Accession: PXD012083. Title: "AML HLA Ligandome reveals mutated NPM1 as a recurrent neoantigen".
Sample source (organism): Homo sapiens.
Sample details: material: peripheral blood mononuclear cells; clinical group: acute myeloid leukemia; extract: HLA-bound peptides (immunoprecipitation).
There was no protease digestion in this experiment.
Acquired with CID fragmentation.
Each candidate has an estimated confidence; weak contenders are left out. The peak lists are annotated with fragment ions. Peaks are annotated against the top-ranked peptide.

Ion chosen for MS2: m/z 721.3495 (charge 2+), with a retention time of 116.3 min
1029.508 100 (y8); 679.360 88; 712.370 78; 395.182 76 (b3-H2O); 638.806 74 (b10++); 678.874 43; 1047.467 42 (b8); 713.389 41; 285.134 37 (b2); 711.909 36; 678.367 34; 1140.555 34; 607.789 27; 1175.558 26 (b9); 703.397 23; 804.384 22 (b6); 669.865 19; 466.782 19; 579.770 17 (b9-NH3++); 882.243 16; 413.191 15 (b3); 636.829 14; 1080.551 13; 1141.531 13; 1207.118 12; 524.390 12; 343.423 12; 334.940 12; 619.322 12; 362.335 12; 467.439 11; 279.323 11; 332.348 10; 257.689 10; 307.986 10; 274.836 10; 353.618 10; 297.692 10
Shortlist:
1. HFQPFFNEKTF 99%
Chemical formula: C71H92N16O17
Intensity explained: 39%
Precursor neutral mass: 1440.684 Da
Order not fixed by the main ion series: H1-F2, P4-F6, N7-E8